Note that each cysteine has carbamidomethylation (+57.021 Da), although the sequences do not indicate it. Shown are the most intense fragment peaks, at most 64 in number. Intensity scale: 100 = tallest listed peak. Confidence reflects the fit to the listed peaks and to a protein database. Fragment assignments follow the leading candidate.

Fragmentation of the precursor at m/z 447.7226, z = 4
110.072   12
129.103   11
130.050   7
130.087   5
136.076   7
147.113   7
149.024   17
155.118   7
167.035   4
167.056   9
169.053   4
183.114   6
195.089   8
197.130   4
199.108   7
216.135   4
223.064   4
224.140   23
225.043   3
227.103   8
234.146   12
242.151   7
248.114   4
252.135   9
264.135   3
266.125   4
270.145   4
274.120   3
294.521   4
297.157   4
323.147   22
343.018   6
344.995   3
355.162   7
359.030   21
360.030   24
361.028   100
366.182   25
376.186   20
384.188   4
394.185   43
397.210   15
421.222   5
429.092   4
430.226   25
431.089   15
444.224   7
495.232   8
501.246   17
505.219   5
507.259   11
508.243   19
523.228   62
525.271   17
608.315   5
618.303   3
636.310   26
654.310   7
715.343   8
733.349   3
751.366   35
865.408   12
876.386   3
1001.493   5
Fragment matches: 110.072 -> imm H | 129.103 -> y1-H2O | 130.087 -> y1-NH3 | 136.076 -> imm Y | 147.113 -> y1 | 195.089 -> b2 | 199.108 -> y3^2 | 216.135 -> y2-H2O | 227.103 -> int(PE) | 234.146 -> y2 | 248.114 -> b3-H2O | 266.125 -> b3 | 323.147 -> b4 | 355.162 -> int(PEQ) | 376.186 -> y6^2 | 394.185 -> b5 | 397.210 -> y3 | 495.232 -> a6 | 505.219 -> b6-H2O | 507.259 -> y4-H2O | 508.243 -> y4-NH3 | 523.228 -> b6 | 525.271 -> y4 | 608.315 -> a7 | 618.303 -> b7-H2O | 636.310 -> b7 | 654.310 -> y5 | 751.366 -> y6 | 865.408 -> y7
Leading candidate: HGAGAEISTVNPEQYSK
Estimated probability: 99%
Observed mass: 1786.861 Da

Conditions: The analysed material came from Homo sapiens. The protein sample was treated with trypsin for digestion. Fragmentation: HCD.